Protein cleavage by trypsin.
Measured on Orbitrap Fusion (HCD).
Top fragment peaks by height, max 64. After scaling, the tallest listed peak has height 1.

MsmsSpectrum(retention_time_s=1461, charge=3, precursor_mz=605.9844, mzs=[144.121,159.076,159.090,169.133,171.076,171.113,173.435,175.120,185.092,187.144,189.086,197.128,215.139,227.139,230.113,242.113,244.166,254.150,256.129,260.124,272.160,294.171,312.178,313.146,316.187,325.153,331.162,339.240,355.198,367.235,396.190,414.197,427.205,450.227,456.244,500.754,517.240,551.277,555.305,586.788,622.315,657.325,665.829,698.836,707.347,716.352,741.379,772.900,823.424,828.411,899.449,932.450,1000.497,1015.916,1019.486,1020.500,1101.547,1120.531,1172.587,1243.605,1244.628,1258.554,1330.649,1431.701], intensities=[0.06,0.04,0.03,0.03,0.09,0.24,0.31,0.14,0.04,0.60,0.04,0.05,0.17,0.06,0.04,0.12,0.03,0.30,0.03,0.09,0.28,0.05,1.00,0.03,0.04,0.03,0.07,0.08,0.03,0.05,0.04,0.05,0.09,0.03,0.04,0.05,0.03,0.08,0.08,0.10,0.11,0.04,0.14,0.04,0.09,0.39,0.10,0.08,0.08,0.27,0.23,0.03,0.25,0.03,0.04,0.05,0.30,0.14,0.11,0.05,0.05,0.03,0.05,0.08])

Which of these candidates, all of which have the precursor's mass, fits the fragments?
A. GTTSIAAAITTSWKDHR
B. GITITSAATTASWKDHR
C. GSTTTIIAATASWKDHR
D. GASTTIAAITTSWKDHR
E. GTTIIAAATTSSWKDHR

GITITSAATTASWKDHR (B). Matching b and y ions: 8 for A, 24 for B, 10 for C, 6 for D and 10 for E.

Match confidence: 99%
Labelled peaks:
mz,ion
159.076,int. SA
159.090,imm(W)
171.076,int. TS-18
171.113,b2
175.120,y1
187.144,int. IT-28
189.086,int. TS
197.128,int. IT-18
215.139,int. IT
230.113,int. SAA
242.113,int. TSA-18
244.166,a3
254.150,b3-18
260.124,int. TSA
272.160,b3
312.178,y2
316.187,int. TIT
331.162,int. TSAA
367.235,b4-18
427.205,y3
450.227,y7^2
500.754,y8^2
517.240,int. SWKD
551.277,y9^2
555.305,y4
586.788,y10^2
622.315,y11^2
657.325,y12-17^2
665.829,y12^2
707.347,y13-18^2
716.352,y13^2
741.379,y5
772.900,y14^2
823.424,y15^2
828.411,y6
899.449,y7
1000.497,y8
1101.547,y9
1172.587,y10
1243.605,y11
1330.649,y12
1431.701,y13